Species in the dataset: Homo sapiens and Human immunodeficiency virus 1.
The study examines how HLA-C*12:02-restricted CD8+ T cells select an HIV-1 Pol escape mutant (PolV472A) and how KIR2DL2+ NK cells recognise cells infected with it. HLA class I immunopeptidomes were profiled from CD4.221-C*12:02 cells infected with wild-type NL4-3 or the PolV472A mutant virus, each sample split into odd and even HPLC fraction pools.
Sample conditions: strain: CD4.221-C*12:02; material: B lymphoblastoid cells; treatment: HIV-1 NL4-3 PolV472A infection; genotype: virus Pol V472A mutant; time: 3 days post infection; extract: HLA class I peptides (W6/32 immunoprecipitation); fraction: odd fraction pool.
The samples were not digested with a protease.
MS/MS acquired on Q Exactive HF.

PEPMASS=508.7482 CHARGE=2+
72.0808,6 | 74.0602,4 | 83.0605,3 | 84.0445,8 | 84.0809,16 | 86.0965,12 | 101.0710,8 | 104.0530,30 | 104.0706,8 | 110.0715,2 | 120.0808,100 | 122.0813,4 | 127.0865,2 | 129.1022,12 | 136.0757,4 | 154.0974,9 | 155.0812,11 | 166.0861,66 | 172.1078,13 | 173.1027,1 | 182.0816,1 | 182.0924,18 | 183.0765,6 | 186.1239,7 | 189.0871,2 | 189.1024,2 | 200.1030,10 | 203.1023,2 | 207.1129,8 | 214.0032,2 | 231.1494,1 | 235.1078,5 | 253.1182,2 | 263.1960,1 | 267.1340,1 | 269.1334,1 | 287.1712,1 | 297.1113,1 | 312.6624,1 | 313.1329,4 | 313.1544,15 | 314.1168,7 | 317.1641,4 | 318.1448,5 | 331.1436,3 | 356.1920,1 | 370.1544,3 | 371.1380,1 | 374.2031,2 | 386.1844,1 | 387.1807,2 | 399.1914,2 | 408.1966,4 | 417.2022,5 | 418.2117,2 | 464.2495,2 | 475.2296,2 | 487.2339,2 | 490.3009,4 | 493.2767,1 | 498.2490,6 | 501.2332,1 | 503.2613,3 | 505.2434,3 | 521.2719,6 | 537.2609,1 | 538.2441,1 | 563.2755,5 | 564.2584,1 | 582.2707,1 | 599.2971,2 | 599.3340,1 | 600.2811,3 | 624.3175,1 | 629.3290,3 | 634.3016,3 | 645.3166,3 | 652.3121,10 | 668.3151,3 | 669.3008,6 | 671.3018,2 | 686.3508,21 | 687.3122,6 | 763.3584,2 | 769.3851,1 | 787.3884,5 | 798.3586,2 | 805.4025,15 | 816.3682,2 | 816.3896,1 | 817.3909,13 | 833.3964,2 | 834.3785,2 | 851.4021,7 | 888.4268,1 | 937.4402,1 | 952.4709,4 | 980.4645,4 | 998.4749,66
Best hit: QAMGKTSFF (prob. 0.99)
Elemental formula: C46H69N11O13S; Calculated monoisotopic mass: 1015.4797 Da; Error: +2.1 ppm; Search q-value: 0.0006; Source protein: Cytokine-like nuclear factor N-PAC (GLYR1, Q49A26); Position in protein: 418-426; Measured neutral mass: 1015.482 Da
Peak identities: 166.0861 is y1, 313.1544 is y2, 501.2332 is y4, 629.3290 is y5, 686.3508 is y6, 817.3909 is y7, 888.4268 is y8, 200.1030 is b2, 331.1436 is b3, 851.4021 is b8, 182.0924 is b2-H2O, 183.0765 is b2-NH3, 313.1329 is b3-H2O, 314.1168 is b3-NH3, 370.1544 is b4-H2O, 371.1380 is b4-NH3, 498.2490 is b5-H2O, 599.2971 is b6-H2O, 600.2811 is b6-NH3, 687.3122 is b7-NH3, 833.3964 is b8-H2O, 834.3785 is b8-NH3, 417.2022 is b8-H2O++, 101.0710 is a1, 172.1078 is a2, 186.1239 is int(GK), 189.0871 is int(TS), 207.1129 is int(SF-CO), 235.1078 is int(SF), 287.1712 is int(GKT), 317.1641 is int(MGK), 374.2031 is int(GKTS), 418.2117 is int(MGKT), 464.2495 is int(KTSF), 74.0602 is T immonium, 84.0445 is Q-NH3 immonium, 84.0809 is K-NH3 immonium, 104.0530 is M immonium, 120.0808 is F immonium